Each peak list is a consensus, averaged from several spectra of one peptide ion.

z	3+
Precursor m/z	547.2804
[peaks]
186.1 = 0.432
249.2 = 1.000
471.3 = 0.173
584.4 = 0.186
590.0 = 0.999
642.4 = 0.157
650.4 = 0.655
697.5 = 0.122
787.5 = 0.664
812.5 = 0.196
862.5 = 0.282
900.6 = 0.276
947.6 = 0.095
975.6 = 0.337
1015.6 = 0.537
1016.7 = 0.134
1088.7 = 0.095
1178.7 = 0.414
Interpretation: GGAYLYDIHFWIGK - 90%
Elemental formula: C81H110N18O19
Backbone bonds with an ion: 6 of 13
Residues the ladder does not order: G1-A3, Y4-L5, F10-K14
Identified fragments:
b3 186.1
y9(2+) 590.0
y5 650.4
y6 787.5
y7 900.6
y8 1015.6
y8 iso1 1016.7
y9 1178.7

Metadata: Sample source (organism): Zea mays. MS/MS fragmentation: HCD. Fragment tolerance: 0.5 m/z.